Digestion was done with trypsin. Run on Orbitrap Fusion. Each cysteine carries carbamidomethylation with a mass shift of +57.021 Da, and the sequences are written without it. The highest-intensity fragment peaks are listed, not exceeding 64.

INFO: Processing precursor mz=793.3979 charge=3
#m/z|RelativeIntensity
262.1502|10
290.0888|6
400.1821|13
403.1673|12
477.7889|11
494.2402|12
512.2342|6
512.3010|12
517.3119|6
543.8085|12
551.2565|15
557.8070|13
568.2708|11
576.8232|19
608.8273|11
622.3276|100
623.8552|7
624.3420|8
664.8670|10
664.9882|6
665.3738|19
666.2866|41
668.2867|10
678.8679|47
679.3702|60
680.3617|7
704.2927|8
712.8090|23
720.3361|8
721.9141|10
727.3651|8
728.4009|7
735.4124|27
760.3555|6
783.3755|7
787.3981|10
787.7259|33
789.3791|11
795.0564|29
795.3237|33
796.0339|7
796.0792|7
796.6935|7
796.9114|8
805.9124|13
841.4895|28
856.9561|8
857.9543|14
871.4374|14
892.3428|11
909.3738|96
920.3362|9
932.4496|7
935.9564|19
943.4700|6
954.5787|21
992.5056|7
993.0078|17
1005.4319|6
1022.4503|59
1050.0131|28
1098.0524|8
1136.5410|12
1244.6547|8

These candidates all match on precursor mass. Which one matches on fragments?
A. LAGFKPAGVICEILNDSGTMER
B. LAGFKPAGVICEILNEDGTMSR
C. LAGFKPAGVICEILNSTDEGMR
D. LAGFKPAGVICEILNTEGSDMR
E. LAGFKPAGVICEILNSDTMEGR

Choice B, LAGFKPAGVICEILNEDGTMSR. Looking at matched b and y ions, we get 13 for A, 18 for B, 13 for C, 13 for D and 13 for E.

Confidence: 99%
Explained peaks: y2 = 262.1502, b10^2 = 477.7889, y4 = 494.2402, b5 = 517.3119, y5 = 551.2565, b11^2 = 557.8070, y10^2 = 568.2708, b12^2 = 622.3276, y6 = 666.2866, b13^2 = 678.8679, b13^2 isotope = 679.3702, y12-NH3^2 = 704.2927, y12^2 = 712.8090, b14^2 = 735.4124, y13-H2O^2 = 760.3555, precursor-H2O^3 = 787.3981, precursor-NH3^3 = 787.7259, y7 = 795.3237, b9 = 841.4895, b16^2 = 856.9561, y8-NH3 = 892.3428, y8 = 909.3738, b10 = 954.5787, y9-NH3 = 1005.4319, y9 = 1022.4503, b20-H2O^2 = 1050.0131